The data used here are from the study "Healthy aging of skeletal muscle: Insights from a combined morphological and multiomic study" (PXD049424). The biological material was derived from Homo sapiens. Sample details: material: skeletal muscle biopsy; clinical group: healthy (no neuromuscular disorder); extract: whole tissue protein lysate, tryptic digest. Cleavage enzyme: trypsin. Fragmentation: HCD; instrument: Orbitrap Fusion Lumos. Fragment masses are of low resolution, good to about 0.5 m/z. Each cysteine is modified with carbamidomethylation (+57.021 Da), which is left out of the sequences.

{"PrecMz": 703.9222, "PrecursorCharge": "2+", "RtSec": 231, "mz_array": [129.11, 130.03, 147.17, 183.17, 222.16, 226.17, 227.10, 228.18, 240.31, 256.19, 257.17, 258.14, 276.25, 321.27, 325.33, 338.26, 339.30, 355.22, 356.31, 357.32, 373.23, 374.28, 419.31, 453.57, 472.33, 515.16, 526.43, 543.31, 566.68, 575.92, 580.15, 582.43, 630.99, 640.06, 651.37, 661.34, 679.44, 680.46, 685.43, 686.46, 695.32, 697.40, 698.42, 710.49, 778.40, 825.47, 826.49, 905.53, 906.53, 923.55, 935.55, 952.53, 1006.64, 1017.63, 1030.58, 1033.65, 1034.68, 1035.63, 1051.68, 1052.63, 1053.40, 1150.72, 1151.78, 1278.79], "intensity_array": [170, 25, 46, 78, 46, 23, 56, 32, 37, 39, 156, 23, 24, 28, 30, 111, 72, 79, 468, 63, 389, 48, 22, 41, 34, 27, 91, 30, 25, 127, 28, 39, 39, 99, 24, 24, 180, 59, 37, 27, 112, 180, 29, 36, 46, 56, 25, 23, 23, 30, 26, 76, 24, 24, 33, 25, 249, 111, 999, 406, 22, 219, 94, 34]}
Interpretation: KKVPEKPQVPEK
Confidence: 0.99
Modified residues: none
Formula: C64H111N17O18
Calculated mass: 1405.8293 Da
Precursor error: +0.4 ppm
Explained intensity: 80%
Neutral mass: 1405.830 Da
Ions assigned: y(1)-H2O 129.11, y(1) 147.17, b(2)-NH3 240.31, b(2) 257.17, y(2) 276.25, b(3)-H2O 338.26, y(3)-H2O 355.22, b(3) 356.31, b(3) isotope 357.32, y(3) 373.23, y(3) isotope 374.28, y(4) 472.33, y(9) 2+ 526.43, y(10) 2+ 575.92, b(5) 582.43, y(11) 2+ 640.06, y(6)-H2O 679.44, y(6) 697.40, y(6) isotope 698.42, b(6) 710.49, y(7) 825.47, y(7) isotope 826.49, b(8) 935.55, a(9) 1006.64, b(9)-NH3 1017.63, y(9)-H2O 1033.65, b(9) 1034.68, b(9) isotope 1035.63, y(9) 1051.68, y(9) isotope 1052.63, y(10) 1150.72, y(10) isotope 1151.78, y(11) 1278.79